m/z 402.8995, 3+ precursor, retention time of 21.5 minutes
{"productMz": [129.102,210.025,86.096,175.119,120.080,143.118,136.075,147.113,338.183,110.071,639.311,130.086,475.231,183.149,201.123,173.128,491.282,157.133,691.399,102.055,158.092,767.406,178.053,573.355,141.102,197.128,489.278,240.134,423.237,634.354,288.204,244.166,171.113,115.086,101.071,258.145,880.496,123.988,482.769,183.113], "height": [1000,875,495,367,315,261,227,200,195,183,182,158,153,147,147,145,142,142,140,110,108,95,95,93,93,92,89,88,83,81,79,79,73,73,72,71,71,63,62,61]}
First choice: KTPLKTDTFR
Probability: 0.99
Formula: C54H91N15O16 | Error: -0.1 ppm | Share of listed intensity explained: 25% | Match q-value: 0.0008 | Precursor neutral mass: 1205.677 Da | Order not fixed by the main ion series: K1-T2, T6-D7, T8-F9
Ion assignments:
ion	m/z
L/I immonium	86.096
y1	175.119
F immonium	120.080
y5	639.311
y1-NH3	158.092
y6	767.406
y8²⁺	489.278
y3	423.237
y7	880.496

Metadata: Source organism: Mus musculus. Conditions of this sample: material: keratinocytes; genotype: Cre-inducible TurboID-MAP3K1 transgenic. Proteins were cut into peptides with trypsin. How were the spectra acquired? On Orbitrap Eclipse, using HCD.